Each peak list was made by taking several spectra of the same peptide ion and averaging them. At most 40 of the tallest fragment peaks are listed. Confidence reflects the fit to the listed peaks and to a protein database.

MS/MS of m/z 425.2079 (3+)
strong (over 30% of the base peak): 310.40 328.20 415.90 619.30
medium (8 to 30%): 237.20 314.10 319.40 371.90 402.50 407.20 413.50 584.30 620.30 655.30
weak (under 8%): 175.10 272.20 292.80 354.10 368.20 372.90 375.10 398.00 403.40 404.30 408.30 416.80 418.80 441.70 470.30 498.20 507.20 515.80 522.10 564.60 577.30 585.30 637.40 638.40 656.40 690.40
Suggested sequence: KDPENAPM(ox)LDK
Reliability: 99%
Not ruled out: nothing close
PTMs: oxidation on M8
Elemental formula: C53H88N14O20S
Source protein: Actin-related protein 2/3 complex subunit 2 (arc2, O14241)
Location: 139-149
Order not shown by the fragments: K1-D2, P3-E4, P7-M8, L9-K11
Matched peaks:
* 292.80 = b5++
* 310.40 = y5++
* 319.40 = b6-H2O++
* 328.20 = b6++
* 375.10 = y3
* 402.50 = y7++
* 470.30 = b4
* 515.80 = y9++
* 584.30 = b5
* 585.30 = b5 iso1
* 619.30 = y5
* 620.30 = y5 iso1
* 655.30 = b6
* 656.40 = b6 iso1
* 690.40 = y6

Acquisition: In terms of species, the sample is from Schizosaccharomyces pombe. Fragmentation | CID. Expect fragment mass errors of up to 0.5 m/z.